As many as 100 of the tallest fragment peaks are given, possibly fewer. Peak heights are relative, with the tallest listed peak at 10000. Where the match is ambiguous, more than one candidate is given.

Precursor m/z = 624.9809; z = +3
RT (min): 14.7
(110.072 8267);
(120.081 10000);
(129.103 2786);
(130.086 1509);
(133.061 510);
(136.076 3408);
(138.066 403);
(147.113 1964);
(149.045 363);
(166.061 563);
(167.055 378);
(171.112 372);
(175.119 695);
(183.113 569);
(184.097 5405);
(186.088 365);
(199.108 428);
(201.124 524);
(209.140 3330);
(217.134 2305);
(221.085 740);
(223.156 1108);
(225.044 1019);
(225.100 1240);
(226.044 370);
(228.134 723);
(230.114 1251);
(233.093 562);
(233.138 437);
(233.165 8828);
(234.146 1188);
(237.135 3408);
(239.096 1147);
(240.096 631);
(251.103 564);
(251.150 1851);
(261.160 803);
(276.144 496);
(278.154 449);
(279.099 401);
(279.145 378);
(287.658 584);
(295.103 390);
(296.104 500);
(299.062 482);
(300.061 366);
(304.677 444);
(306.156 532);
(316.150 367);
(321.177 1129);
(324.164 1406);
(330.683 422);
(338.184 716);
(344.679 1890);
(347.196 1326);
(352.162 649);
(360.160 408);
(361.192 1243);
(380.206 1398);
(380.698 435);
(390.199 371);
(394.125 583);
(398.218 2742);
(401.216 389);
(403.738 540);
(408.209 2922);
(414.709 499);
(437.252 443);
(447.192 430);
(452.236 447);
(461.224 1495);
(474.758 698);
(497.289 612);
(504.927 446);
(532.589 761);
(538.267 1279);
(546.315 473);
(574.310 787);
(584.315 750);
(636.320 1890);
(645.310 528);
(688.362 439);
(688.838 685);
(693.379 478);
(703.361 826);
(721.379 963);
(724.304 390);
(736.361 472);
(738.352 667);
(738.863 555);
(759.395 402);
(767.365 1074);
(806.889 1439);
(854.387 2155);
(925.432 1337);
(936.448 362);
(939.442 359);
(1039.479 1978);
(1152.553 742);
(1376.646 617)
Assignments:
147.113: y1
234.146: y2
321.177: y3
408.209: y4
636.320: y5
767.365: y6
854.387: y7
925.432: y8
1039.479: y9
1152.553: y10
645.310: y11 2+
1376.646: y12
688.838: y12 2+
738.352: y13 2+
806.889: y14 2+
538.267: y14 3+
261.160: b2
398.218: b3
497.289: b4
584.315: b5
721.379: b6
361.192: b6 2+
474.758: b8 2+
129.103: y1-H2O
130.086: y1-NH3
390.199: y4-H2O
380.206: b3-H2O
703.361: b6-H2O
233.165: a2
693.379: a6
186.088: internal NA
209.140: internal HV-CO
223.156: internal IH-CO
225.100: internal SH
228.134: internal LN
237.135: internal HV
251.150: internal IH
316.150: internal K[Succinyl]S
338.184: internal SHL
360.160: internal MK[Succinyl]
437.252: internal IHVS
447.192: internal SMK[Succinyl]
461.224: internal HVSH
110.072: immonium H
120.081: immonium F
Proposed peptides:
* FIHVSHLNASMK[Succinyl]SSSK | confident, 99%
PTMs: succinylation on K12
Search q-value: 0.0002
Taxon: Mus musculus
Residues the ladder does not order: F1-I2

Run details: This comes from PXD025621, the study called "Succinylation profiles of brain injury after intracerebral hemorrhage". Material from Mus musculus was analysed. Recorded for this sample: strain: C57BL/6; material: brain tissue; treatment: sham (saline injection); time: 3 days after surgery; extract: succinyllysine-enriched peptides. Digestion protease: trypsin. Spectra were acquired by HCD fragmentation; the instrument was Q Exactive HF.